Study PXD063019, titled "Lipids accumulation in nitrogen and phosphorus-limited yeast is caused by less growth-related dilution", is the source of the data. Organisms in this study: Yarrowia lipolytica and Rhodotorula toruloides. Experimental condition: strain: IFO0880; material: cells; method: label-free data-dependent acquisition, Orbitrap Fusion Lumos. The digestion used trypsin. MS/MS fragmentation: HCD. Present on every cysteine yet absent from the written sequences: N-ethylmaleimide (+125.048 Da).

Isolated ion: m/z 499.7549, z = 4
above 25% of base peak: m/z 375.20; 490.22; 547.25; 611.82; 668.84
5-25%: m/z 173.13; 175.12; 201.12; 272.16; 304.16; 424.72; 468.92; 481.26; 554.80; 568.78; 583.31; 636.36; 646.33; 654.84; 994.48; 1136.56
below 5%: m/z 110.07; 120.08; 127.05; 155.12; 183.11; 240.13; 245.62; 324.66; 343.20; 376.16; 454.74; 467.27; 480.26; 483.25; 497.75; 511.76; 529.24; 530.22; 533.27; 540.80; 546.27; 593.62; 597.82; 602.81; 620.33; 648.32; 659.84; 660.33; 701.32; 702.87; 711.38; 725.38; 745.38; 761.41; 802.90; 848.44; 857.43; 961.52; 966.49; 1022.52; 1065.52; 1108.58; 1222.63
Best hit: SIAAHRPDIFGGNIGDAER [99%]
Chemical formula: C85H134N28O28; Intensity explained: 80%; Cleavages seen: 16 of 18; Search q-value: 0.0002
Interpreted peaks: 668.84 b13²⁺, 547.25 y5, 611.82 b12²⁺, 375.20 y3, 490.22 y4, 173.13 a2, 583.31 b11²⁺, 554.80 b10²⁺, 424.72 b8²⁺, 175.12 y1, 481.26 b9²⁺, 201.12 b2, 636.36 b6, 272.16 b3, 304.16 y2, 1222.63 b12, 961.52 b9, 660.33 y6, 602.81 b12-H2O²⁺, 848.44 b8, 120.08 imm F, 529.24 y5-H2O, 745.38 b15-NH3²⁺, 1108.58 b10, 183.11 b2-H2O, 376.16 int. FGGN, 480.26 b5, 343.20 b4, 530.22 y5-NH3, 110.07 imm H, 659.84 b13-H2O²⁺, 725.38 b14²⁺, 245.62 y4²⁺, 802.90 b16-NH3²⁺